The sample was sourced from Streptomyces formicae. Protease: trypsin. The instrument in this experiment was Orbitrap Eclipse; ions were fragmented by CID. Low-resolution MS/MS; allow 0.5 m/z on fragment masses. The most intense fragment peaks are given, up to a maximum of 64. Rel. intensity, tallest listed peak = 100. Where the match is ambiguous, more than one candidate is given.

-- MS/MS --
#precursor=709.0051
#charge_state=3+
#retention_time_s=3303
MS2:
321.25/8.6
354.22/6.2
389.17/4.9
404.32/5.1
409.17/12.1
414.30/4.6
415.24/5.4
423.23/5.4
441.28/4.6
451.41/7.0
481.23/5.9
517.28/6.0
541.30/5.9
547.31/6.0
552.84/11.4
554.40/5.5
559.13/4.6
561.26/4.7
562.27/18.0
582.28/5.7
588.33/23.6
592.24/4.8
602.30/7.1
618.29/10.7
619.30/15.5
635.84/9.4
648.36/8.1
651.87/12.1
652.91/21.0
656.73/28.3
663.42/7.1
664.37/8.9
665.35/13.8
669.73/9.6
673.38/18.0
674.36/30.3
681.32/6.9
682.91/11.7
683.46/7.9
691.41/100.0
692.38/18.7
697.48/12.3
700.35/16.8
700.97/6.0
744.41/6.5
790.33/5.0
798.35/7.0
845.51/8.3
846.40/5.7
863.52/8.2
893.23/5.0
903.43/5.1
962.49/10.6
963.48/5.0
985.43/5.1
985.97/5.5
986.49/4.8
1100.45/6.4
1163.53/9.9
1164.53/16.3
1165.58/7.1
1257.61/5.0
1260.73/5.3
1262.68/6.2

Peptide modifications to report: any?
Affirmative: a TMTpro tag on the N-terminus.

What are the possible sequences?
[+304.2071]-VEDGGTVSDYDEIEHR, probability 0.99

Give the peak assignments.
404.32 is b1+ | 423.23 is y3-H2O+ | 441.28 is y3+ | 481.23 is y7++ | 554.40 is y4+ | 582.28 is y9++ | 648.36 is b3+ | 664.37 is b10++ | 665.35 is y5-H2O+ | 673.38 is y11-H2O++ | 683.46 is y5+ | 744.41 is b5-H2O+ | 798.35 is y6+ | 845.51 is b6-H2O+ | 846.40 is b6-H2O+ isotope | 863.52 is b6+ | 962.49 is b7+ | 963.48 is b7+ isotope | 1163.53 is y9+ | 1164.53 is b9+ | 1165.58 is b9+ isotope | 1262.68 is y10+

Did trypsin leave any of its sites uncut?
None.

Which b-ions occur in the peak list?
b1, b3, b6, b7, b9 and b10.